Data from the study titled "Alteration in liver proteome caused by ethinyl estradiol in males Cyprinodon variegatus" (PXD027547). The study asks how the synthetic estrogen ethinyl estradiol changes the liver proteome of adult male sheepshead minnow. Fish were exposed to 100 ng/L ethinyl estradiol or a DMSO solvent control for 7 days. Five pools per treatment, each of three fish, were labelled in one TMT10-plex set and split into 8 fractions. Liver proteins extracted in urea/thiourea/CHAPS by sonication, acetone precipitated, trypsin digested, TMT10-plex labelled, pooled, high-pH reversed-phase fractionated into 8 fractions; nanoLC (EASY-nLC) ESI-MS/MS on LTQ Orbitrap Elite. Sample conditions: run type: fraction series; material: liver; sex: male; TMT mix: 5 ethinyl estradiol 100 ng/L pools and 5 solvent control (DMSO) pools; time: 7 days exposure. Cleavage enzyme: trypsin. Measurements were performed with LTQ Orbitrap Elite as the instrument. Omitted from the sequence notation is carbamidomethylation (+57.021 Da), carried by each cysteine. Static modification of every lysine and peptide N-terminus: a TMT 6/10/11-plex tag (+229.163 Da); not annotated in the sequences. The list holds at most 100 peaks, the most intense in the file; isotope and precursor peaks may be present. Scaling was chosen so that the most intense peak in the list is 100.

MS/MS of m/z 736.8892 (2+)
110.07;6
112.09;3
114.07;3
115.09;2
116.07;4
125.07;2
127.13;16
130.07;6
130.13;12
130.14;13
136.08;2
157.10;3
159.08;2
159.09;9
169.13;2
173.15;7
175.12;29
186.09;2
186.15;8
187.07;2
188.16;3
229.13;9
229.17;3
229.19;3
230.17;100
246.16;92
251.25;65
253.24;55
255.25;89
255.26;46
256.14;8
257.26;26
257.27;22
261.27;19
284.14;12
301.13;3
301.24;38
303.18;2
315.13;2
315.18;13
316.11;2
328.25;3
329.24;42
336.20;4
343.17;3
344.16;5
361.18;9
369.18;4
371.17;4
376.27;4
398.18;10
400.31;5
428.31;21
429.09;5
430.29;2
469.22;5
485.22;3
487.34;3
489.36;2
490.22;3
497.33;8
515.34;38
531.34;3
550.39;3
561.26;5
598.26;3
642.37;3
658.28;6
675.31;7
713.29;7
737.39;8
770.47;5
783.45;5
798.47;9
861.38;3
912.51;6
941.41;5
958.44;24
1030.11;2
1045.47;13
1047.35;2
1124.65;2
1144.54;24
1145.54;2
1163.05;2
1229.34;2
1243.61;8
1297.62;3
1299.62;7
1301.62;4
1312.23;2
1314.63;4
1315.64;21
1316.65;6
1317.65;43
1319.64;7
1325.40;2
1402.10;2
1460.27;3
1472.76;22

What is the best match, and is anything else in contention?
VVSPWNAEDAR (0.99)

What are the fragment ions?
y1 at 175.12; y2 at 246.16; y3 at 361.18; y4 at 490.22; y5 at 561.26; y6 at 675.31; y7 at 861.38; y8 at 958.44; y9 at 1045.47; y10 at 1144.54; b1 at 329.24; b2 at 428.31; b3 at 515.34; b5 at 798.47; b6 at 912.51; y2-NH3 at 229.13; y3-H2O at 343.17; y3-NH3 at 344.16; y6-NH3 at 658.28; y8-NH3 at 941.41; b3-H2O at 497.33; a1 at 301.24; a2 at 400.31; a3 at 487.34; a5 at 770.47; p at 1472.76; NAE internal at 315.13; AED internal at 316.11; SPW internal at 371.17; PWN internal at 398.18; PWNA internal at 469.22; SPWN internal at 485.22; PWNAE internal at 598.26; PWNAED internal at 713.29; immonium R-NH3 at 112.09; immonium W at 159.09; cleaved tag at 230.17; reporter ion at 127.13; reporter ion at 130.13; reporter ion at 130.14; y10 M+1 at 1145.54

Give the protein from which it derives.
Pyruvate dehydrogenase E1 component subunit beta (A0A3Q2DJD7), residues 175 to 185; the same sequence is also encoded elsewhere (other genes: 1).